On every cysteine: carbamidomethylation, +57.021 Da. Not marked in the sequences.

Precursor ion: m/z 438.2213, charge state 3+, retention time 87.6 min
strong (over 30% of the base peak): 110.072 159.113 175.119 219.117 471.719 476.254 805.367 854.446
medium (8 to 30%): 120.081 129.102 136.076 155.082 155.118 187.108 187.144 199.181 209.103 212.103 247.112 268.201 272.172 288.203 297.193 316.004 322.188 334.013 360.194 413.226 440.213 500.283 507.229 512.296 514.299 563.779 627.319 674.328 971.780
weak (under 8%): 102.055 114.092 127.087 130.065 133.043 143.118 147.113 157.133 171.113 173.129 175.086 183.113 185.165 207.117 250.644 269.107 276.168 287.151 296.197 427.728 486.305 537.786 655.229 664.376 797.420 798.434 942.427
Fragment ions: 175.12 = y(1), 288.20 = y(2), 514.30 = y(4), 674.33 = y(5), 805.37 = y(6), 942.43 = y(7), 471.72 = y(7)^2+, 563.78 = y(9)^2+, 187.11 = b(2), 159.11 = a(2), 209.10 = AH internal, 269.11 = HM internal, 322.19 = IAH internal, 102.06 = imm(E), 110.07 = imm(H), 133.04 = imm(C(cam))
Assignment: SVIAHMCPEIR
Estimated confidence: 99%
Calculated mass: 1311.6428 Da
Matched intensity: 44%
Backbone bonds with an ion: 7 of 10
Source protein: UDP-glucose 6-dehydrogenase (UGDH, O60701)
Taxon: Homo sapiens
Measured neutral mass: 1311.642 Da

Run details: organism=Homo sapiens. MS/MS fragmentation: HCD.